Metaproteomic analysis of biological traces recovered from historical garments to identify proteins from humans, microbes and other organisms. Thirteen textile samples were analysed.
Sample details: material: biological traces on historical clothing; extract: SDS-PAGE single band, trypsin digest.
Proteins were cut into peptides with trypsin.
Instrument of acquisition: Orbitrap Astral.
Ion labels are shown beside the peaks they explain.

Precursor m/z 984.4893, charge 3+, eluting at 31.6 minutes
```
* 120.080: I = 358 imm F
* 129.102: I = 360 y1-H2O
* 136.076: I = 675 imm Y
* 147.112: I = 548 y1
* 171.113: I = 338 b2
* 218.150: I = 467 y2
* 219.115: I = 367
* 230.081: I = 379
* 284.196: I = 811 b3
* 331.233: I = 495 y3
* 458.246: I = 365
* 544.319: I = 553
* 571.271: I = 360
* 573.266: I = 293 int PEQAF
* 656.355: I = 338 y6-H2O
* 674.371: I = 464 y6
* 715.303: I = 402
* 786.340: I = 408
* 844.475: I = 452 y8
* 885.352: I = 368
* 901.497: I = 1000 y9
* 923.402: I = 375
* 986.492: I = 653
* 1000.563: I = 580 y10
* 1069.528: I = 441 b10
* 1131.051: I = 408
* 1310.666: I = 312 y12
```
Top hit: GLLAGEYDHIPEQAFYM(ox)VGGIDEVIAK
How sure: fairly high
Chemical formula: C134H203N31O42S; Precursor error: +1.3 ppm; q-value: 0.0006; Observed mass: 2950.446 Da; Residues the ladder does not order: G1-L2, A4-I10, P11-F15, Y16-M17, G20-I21, D22-V24